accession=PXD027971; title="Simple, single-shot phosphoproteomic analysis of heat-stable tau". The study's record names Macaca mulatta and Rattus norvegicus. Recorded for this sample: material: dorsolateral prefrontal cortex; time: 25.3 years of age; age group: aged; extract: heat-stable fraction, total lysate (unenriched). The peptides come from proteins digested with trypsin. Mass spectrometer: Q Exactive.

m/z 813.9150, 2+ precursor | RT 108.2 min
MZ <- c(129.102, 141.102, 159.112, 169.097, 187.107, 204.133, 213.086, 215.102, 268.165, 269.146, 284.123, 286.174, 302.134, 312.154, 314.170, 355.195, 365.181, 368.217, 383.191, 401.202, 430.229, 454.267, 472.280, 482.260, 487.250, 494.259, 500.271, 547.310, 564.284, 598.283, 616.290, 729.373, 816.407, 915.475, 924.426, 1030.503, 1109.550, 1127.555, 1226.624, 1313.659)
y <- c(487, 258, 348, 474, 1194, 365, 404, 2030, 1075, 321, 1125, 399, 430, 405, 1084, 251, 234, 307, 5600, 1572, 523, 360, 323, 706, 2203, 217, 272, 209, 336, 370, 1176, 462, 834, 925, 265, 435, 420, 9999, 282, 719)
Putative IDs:
1) VDVSVPDVSIEGPEGK - almost certain, 99%
Observed mass: 1625.815 Da; Order not shown by the fragments: V1-D2, P13-E14, G15-K16
Labelled peaks: 204.133 is y2; 430.229 is y4; 487.250 is y5; 616.290 is y6; 729.373 is y7; 816.407 is y8; 915.475 is y9; 1030.503 is y10; 1127.555 is y11; 564.284 is y11++; 1226.624 is y12; 1313.659 is y13; 215.102 is b2; 314.170 is b3; 401.202 is b4; 500.271 is b5; 129.102 is y1-H2O; 598.283 is y6-H2O; 1109.550 is y11-H2O; 383.191 is b4-H2O; 482.260 is b5-H2O; 187.107 is a2; 286.174 is a3; 213.086 is internal PD; 284.123 is internal EGP; 302.134 is internal DVS; 312.154 is internal VPD